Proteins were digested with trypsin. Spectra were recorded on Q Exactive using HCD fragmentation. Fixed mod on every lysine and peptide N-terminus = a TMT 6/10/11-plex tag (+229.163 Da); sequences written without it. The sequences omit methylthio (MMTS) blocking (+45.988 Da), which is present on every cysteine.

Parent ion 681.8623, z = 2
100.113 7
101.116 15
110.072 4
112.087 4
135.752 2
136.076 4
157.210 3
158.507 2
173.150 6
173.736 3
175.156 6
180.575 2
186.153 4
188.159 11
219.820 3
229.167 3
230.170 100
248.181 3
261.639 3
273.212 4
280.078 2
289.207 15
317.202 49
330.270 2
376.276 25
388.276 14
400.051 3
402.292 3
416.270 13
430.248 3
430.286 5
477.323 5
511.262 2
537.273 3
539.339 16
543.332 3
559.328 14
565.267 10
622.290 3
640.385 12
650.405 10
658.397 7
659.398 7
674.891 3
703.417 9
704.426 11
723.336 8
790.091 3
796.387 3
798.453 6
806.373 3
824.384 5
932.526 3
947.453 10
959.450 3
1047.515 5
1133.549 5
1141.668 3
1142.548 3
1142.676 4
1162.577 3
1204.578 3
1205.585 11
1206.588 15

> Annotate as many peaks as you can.
imm Y = 136.076; cleaved tag = 230.170; a1 = 289.207; b1 = 317.202; y1 = 376.276; a2 = 388.276; b2 = 416.270; a3 = 537.273; y2 = 539.339; b3 = 565.267; b4 = 622.290; y3 = 640.385; b5 = 723.336; a6 = 796.387; y5 = 798.453; b6-H2O = 806.373; b6 = 824.384; y6 = 947.453

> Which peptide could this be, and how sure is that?
* SVCGTTYK | 99%

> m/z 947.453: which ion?
Assignment for m/z 947.453: y6, i.e. the last 6 residues (CGTTYK), charge 1+.